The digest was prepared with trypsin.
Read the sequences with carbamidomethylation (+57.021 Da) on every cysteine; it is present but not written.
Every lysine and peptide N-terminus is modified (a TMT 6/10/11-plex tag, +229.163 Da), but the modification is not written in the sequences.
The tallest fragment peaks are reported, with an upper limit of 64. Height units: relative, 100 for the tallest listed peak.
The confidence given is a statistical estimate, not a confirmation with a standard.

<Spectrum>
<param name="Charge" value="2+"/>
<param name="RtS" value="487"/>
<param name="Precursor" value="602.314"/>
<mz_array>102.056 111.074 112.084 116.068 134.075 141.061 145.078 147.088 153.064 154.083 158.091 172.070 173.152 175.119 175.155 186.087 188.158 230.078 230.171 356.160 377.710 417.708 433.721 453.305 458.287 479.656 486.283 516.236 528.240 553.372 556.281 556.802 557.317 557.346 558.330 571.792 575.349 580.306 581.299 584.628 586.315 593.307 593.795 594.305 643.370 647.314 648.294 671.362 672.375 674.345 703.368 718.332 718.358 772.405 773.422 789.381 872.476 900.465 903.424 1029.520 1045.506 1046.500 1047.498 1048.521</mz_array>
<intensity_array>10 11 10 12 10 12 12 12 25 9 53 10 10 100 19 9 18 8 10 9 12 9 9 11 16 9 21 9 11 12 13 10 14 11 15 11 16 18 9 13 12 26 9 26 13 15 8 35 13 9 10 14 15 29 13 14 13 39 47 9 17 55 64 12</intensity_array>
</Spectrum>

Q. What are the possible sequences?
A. ANAANTQER
Est. probability: 99%

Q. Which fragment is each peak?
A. y1 (175.119), y5 (647.314), y6 (718.358), y7 (789.381), y8 (903.424), b3 (486.283), b4 (557.317), b5 (671.362), b6 (772.405), b7 (900.465), b8 (1029.520), y1-NH3 (158.091), y4-NH3 (516.236), a3 (458.287), a5 (643.370), a7 (872.476), parent-H2O(2+) (593.307), parent-NH3(2+) (593.795), E immonium (102.056), intact tag (230.171)